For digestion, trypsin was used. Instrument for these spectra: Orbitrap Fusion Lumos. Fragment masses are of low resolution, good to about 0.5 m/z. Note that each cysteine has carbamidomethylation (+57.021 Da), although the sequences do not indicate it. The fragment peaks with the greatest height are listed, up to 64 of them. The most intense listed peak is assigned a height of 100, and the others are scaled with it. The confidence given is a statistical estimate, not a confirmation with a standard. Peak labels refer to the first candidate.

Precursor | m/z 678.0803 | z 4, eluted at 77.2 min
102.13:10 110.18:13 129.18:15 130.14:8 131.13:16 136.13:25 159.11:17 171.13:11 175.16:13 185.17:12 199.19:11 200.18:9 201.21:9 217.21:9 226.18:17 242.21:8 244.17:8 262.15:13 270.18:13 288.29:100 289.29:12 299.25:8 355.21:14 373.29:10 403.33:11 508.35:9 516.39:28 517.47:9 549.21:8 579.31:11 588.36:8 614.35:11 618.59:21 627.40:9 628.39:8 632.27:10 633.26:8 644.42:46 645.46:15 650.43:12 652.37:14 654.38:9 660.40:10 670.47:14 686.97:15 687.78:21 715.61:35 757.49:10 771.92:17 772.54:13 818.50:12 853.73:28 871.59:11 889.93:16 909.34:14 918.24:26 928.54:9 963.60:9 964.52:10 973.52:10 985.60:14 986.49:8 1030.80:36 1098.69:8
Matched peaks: 110.18 (immonium H), 131.13 (a(2)), 136.13 (immonium Y), 159.11 (b(2)), 175.16 (y(1)), 270.18 (b(3)-H2O or y(2)-H2O), 288.29 (y(2)), 403.33 (y(3)), 516.39 (y(4)), 517.47 (y(4) 13C), 549.21 (b(5)), 618.59 (y(10)(2+)), 627.40 (y(5)-NH3), 632.27 (b(6)-H2O), 644.42 (y(5)), 645.46 (y(5) 13C), 650.43 (b(6)), 660.40 (b(12)-H2O(2+)), 686.97 (y(11)(2+)), 715.61 (y(12)(2+)), 757.49 (y(6)), 771.92 (y(13)(2+)), 853.73 (y(14)(2+)), 871.59 (y(7)), 918.24 (y(15)(2+)), 985.60 (y(8)), 1030.80 (y(17)(2+)), 1098.69 (y(9))
Possible identities:
  ASENM(ox)TPQEYIGHHLNNLQLDLR (confidence 99%)
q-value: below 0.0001 | Neutral mass: 2708.292 Da